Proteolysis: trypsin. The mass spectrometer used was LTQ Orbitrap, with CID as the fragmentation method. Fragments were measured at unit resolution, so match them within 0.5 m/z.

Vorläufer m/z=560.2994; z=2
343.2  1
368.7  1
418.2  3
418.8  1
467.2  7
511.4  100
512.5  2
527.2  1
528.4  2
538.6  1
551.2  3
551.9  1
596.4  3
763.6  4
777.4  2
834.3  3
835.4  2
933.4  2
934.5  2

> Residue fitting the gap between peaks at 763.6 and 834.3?
Taking the difference yields 70.7, in agreement with alanine (A), residue mass 71.0.

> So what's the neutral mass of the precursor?
It is 1118.584 Da, since (m/z − 1.00728) × 2 gives that value.

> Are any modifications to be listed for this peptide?
Yes, it is modified: phosphorylation on S5.

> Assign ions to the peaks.
343.2 -> y3, 467.2 -> y8^2, 511.4 -> p-H3PO4^2, 551.2 -> p-H2O^2, 596.4 -> y5, 763.6 -> y6, 777.4 -> b7, 834.3 -> y7, 934.5 -> y9-H3PO4

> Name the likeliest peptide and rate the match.
SVVAS[Phospho]PRPVK
Confidence: 99%
Other candidates: nothing close

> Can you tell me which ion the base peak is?
Ion: p-H3PO4^2. m/z: 511.4. Corresponds to the whole peptide after loss of phosphoric acid.

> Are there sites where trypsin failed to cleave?
There are none.

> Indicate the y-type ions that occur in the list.
y3, y5, y6, y7 and y8.